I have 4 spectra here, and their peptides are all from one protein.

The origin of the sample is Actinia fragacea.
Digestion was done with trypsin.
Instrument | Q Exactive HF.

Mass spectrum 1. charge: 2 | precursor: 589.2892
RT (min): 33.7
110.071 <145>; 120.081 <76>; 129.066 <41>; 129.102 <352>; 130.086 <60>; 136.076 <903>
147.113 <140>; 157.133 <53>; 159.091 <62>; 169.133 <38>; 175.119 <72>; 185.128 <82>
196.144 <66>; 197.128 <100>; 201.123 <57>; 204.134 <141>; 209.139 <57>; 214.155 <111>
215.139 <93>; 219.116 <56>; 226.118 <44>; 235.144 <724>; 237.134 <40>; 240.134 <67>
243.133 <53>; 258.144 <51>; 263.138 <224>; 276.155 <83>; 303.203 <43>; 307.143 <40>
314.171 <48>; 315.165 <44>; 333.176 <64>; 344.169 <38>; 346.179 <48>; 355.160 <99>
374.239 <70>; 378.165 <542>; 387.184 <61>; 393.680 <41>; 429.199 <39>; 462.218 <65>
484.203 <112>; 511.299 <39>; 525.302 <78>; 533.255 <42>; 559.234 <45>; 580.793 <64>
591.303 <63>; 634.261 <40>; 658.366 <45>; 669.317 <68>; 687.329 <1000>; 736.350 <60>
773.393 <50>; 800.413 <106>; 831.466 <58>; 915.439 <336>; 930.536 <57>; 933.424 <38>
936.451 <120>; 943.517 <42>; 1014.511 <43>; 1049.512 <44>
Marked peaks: 147.113 y1 +K | 204.134 y2 +G | 333.176 y3 +E | 462.218 y4 +E | 533.255 y5 +A | 687.329 y7 +PG | 344.169 y7^2 | 800.413 y8 +L | 915.439 y9 +D | 1014.511 y10 +V | 263.138 b2 +YV | 378.165 b3 +D | 129.102 y1-H2O | 130.086 y1-NH3 | 315.165 y3-H2O | 669.317 y7-H2O | 235.144 a2 | 129.066 internal-GA | 226.118 internal-PGA | 355.160 internal-PGAE | 484.203 internal-PGAEE | 136.076 imm. Y
Best match: YVDLPGAEEGK (confidence 99%)

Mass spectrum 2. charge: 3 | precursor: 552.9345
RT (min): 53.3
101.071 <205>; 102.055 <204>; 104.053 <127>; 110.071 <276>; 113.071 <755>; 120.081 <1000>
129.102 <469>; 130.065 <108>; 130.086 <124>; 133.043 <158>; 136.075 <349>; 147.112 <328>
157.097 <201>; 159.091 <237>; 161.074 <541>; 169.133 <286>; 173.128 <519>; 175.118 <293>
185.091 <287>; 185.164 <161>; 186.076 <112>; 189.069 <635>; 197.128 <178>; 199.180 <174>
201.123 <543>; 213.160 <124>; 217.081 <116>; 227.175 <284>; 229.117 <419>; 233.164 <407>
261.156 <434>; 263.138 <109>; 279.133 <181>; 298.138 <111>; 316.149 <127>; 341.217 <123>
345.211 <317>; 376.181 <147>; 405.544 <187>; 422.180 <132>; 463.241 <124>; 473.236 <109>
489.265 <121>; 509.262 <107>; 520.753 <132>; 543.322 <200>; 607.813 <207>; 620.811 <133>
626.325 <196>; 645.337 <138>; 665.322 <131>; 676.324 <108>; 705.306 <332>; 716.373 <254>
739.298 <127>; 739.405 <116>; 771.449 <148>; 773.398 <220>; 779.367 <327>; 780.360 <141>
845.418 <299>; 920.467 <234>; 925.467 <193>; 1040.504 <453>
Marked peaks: 147.112 y1 +K | 261.156 y2 +N | 376.181 y3 +D | 489.265 y4 +L | 626.325 y5 +H | 739.405 y6 +L | 925.467 y8 +GE | 463.241 y8^2 | 1040.504 y9 +D | 520.753 y9^2 | 620.811 y11^2 +SI | 189.069 b2 +GM | 129.102 y1-H2O | 130.086 y1-NH3 | 676.324 y12-H2O^2 | 161.074 a2 | 298.138 internal-VES-H2O | 316.149 internal-VES | 102.055 imm. E | 104.053 imm. M | 110.071 imm. H
Best match: GMVESIDGELHLDNK (confidence 99%)

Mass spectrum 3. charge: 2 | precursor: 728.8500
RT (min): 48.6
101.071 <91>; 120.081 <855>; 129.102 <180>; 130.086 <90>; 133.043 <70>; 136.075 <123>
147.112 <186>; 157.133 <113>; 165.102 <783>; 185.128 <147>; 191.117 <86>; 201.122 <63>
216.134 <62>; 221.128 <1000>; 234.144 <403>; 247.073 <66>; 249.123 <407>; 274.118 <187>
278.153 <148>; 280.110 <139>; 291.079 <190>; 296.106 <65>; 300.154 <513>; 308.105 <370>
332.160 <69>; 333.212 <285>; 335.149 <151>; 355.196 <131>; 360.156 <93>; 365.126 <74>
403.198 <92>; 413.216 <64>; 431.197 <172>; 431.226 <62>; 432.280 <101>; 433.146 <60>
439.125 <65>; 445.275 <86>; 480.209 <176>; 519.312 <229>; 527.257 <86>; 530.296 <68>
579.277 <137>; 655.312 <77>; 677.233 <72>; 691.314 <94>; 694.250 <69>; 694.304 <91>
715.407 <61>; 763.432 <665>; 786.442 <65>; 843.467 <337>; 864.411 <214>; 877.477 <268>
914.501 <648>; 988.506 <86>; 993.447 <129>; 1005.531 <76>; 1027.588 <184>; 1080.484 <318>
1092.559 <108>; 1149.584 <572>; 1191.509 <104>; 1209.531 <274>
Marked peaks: 147.112 y1 +K | 234.144 y2 +S | 333.212 y3 +V | 432.280 y4 +V | 519.312 y5 +S | 763.432 y7 +PF | 877.477 y8 +N | 1005.531 y9 +Q | 1092.559 y10 +S | 1149.584 y11 +G | 655.312 y12^2 +C(cam) | 308.105 b2 +FC(cam) | 365.126 b3 +G | 129.102 y1-H2O | 130.086 y1-NH3 | 216.134 y2-H2O | 988.506 y9-NH3 | 677.233 b6-NH3 | 280.110 a2 | 332.160 internal-PFS | 431.226 internal-PFSV | 433.146 internal-C(cam)GSQ | 530.296 internal-PFSVV | 101.071 imm. Q | 120.081 imm. F | 133.043 imm. C(cam)
Best match: FC(cam)GSQNPFSVVSK (confidence 99%)
Another precursor seems to contribute: TFESEGLDVSDMK [z=2] - 249.123 b2 | 278.153 y2 | 480.209 y4 | 579.277 y5 | 694.304 y6 | 864.411 y8 | 993.447 y9 | 1080.484 y10 | 1209.531 y11

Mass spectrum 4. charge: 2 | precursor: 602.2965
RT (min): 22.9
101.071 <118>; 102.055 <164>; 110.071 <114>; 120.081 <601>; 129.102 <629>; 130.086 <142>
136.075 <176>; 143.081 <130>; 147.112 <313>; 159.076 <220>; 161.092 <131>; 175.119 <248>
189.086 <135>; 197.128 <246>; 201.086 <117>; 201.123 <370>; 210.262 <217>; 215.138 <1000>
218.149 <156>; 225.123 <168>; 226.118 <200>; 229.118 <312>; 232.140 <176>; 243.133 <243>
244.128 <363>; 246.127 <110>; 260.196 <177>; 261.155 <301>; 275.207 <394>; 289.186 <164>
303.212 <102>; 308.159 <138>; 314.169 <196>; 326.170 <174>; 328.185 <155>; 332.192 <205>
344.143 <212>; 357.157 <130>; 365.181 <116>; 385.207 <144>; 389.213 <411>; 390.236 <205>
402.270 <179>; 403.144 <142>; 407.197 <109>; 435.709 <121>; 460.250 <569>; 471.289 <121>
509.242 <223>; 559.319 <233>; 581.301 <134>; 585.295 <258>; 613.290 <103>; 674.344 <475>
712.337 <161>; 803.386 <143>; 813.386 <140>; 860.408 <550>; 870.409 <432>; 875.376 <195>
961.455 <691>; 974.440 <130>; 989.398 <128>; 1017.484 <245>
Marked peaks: 147.112 y1 +K | 261.155 y3 +GG | 332.192 y4 +A | 389.213 y5 +G | 460.250 y6 +A | 559.319 y7 +V | 674.344 y8 +D | 803.386 y9 +E | 860.408 y10 +G | 961.455 y11 +T | 243.133 b2 +EL | 129.102 y1-H2O | 130.086 y1-NH3 | 244.128 y3-NH3 | 225.123 b2-H2O | 326.170 b3-H2O | 102.055 a1 | 215.138 a2 | 344.143 internal-EDV | 403.144 internal-TGED
Best match: ELTGEDVAGAGGK (confidence 99%)

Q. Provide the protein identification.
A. Bifunctional glutamate/proline--tRNA ligase (LOC116297965, A0A6P8IBH0, Actinia tenebrosa).

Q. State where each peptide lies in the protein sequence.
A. FCGSQNPFSVVSK (185-197), YVDLPGAEEGK (227-237), GMVESIDGELHLDNK (625-639), ELTGEDVAGAGGK (912-924).

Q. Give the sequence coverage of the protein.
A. Together they cover 52 out of 1470 residues (4%).